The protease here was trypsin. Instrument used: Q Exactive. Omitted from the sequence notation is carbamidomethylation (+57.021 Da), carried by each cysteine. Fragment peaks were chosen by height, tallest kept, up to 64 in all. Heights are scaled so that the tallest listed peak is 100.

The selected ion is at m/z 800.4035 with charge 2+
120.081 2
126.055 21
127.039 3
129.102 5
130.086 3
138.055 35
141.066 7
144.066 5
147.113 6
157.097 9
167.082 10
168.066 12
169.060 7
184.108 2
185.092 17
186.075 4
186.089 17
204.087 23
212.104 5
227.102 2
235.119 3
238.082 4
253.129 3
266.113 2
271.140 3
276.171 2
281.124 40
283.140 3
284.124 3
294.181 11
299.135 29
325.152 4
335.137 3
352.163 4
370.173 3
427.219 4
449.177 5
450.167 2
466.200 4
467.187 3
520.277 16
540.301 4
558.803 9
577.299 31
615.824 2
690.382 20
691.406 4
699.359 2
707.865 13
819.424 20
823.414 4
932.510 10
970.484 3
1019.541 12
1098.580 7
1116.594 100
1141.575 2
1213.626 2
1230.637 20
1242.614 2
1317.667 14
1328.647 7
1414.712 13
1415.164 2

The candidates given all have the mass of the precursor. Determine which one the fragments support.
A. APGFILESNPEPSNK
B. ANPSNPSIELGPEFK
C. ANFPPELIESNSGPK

The answer is ANPSNPSIELGPEFK, option B.

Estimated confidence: very strong
Interpreted peaks:
ion	m/z
y1	147.11
y2	294.18
y4	520.28
y5	577.30
y6	690.38
y7	819.42
y8	932.51
y9	1019.54
y10	1116.59
y10^2	558.80
y11	1230.64
y11^2	615.82
y12	1317.67
y13	1414.71
y13^2	707.87
b2	186.09
b3	283.14
b4	370.17
y1-H2O	129.10
y1-NH3	130.09
y2-H2O	276.17
y10-H2O	1098.58
b2-NH3	169.06
b3-NH3	266.11
b4-H2O	352.16
b5-H2O	466.20
b5-NH3	467.19
int(PS-CO)	157.10
int(PS-H2O)	167.08
int(NP-CO)	184.11
int(PS)	185.09
int(NP)	212.10
int(PE)	227.10
int(NPS-H2O)	281.12
int(GPE)	284.12
int(NPS)	299.14
int(PSIE)	427.22
int(PSIEL)	540.30
immonium F	120.08